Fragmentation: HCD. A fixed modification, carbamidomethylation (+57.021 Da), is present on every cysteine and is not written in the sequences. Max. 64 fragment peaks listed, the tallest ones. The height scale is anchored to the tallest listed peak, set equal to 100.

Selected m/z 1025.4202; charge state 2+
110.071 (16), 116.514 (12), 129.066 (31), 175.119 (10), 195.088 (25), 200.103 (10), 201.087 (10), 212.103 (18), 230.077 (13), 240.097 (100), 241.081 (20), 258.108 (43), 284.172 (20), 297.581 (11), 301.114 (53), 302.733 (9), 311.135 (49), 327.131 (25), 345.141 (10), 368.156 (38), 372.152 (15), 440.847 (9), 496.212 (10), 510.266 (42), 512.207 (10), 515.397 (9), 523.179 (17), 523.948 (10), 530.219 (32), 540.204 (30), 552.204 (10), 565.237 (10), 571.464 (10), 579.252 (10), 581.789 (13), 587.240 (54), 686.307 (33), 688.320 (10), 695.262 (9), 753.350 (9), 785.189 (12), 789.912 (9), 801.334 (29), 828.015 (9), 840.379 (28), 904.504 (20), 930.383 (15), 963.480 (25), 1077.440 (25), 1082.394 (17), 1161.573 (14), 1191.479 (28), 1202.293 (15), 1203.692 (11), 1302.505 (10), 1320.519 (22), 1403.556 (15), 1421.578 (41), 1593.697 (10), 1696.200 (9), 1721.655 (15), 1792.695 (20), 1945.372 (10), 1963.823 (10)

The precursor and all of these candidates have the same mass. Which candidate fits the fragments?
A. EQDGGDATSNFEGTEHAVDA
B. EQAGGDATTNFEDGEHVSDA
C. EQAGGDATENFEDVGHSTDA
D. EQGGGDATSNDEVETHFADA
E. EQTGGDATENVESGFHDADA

C
Ion matches (b and y): 2 for A, 5 for B, 12 for C, 3 for D and 2 for E.

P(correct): 0.99
Fragment ions: 240.097 = b2-H2O+, 587.240 = y6+, 301.114 = int AGGD, 311.135 = b3-H2O+, 258.108 = b2+, 1421.578 = y13+, 368.156 = b4-H2O+, 686.307 = y7+, 530.219 = y5+, 129.066 = int AG, 540.204 = b6-H2O+, 801.334 = y8+, 1191.479 = y11+, 327.131 = int TEN-H2O, 1077.440 = y10+, 195.088 = int GH, 1320.519 = y12+, 241.081 = b2-NH3+, 1792.695 = y18+, 110.071 = imm(H), 1403.556 = y13-H2O+, 1721.655 = y17+, 930.383 = y9+, 230.077 = int GGD, 512.207 = y5-H2O+, 345.141 = int TEN, 1302.505 = y12-H2O+, 200.103 = int QA